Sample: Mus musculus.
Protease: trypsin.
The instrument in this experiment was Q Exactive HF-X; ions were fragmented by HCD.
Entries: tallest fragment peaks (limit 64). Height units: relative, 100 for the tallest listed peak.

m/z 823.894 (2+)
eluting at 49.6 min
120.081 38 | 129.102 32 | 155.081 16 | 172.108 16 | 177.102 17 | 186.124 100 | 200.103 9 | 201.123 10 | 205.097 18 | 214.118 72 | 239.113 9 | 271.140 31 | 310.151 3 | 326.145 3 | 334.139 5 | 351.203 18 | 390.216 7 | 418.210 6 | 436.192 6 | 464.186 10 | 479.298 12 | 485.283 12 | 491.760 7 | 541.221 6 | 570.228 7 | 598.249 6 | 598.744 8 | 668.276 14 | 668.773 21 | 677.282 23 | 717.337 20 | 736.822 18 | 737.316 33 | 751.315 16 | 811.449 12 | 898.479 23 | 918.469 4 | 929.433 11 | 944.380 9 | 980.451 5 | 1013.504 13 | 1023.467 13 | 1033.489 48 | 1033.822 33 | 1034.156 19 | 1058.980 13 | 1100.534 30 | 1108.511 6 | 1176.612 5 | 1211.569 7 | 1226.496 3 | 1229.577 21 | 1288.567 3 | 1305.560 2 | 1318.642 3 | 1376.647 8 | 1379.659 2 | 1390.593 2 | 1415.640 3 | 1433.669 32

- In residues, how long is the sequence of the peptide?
  The peptide is 16 residues long.

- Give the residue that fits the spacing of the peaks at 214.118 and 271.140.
  The step is 57.022; glycine (G) has residue mass 57.021 and matches it.

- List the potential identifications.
  NVGFESDSGGAFKGFK, probability 99%

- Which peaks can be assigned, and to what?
  120.081 [Imm-F] | 129.102 [y1-H2O] | 177.102 [internal-GF-CO] | 186.124 [a2] | 205.097 [internal-GF] | 214.118 [b2] | 271.140 [b3] | 334.139 [internal-GFE] | 351.203 [y3] | 390.216 [a4] | 418.210 [b4] | 479.298 [y4] | 717.337 [y14++] | 811.449 [y8] | 898.479 [y9] | 1013.504 [y10] | 1100.534 [y11] | 1211.569 [y12-H2O] | 1229.577 [y12] | 1376.647 [y13] | 1433.669 [y14]

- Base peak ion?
  The annotation at m/z 186.124 is a2, which stands for the first 2 residues (NV), charge 1+, minus CO.

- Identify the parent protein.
  Nuclear pore complex protein Nup50 (Nup50, Q9JIH2), residues 47 to 62.

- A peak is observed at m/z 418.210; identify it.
  m/z 418.210, ion b4, the first 4 residues (NVGF), charge 1+.